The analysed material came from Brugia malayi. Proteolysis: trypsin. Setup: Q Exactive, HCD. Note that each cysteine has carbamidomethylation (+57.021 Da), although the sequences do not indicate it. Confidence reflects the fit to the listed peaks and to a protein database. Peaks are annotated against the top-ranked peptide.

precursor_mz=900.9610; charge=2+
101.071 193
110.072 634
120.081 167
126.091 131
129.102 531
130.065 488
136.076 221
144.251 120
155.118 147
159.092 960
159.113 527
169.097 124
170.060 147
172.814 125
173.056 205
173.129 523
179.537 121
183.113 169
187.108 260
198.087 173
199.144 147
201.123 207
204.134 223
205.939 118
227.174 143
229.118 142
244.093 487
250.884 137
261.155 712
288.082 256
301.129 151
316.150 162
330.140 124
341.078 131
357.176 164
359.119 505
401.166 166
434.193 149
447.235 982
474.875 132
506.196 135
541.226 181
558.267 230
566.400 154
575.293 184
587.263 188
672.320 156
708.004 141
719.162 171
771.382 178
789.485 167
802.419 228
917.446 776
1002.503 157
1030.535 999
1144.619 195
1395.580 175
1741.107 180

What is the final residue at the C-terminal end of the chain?
K = lysine.

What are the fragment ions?
101.071: imm. Q | 129.102: y1-H2O | 159.092: imm. W | 159.113: a2 | 169.097: b2-H2O | 173.056: internal DG | 173.129: internal SI-CO | 183.113: internal SI-H2O | 187.108: b2 | 201.123: internal SI | 204.134: y2 | 227.174: internal II | 229.118: internal ID | 244.093: internal DQ | 261.155: y3 | 288.082: internal DGD | 301.129: internal WGG | 316.150: internal SID | 357.176: internal IDQ | 359.119: internal DGDA | 401.166: internal IDGD | 447.235: y4 | 558.267: y5-NH3 | 575.293: y5 | 587.263: b6 | 771.382: b8 | 802.419: y7 | 917.446: y8 | 1030.535: y9

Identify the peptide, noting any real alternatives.
VSIDGDAIIDQVQWGGK
How sure: 99%

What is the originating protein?
Galectin (Bma-lec-3, A0A4E9FEV9), residues 131 to 147.

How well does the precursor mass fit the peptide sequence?
+1.1 ppm, based on a calculated m/z of 900.9600.

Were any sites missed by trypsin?
No.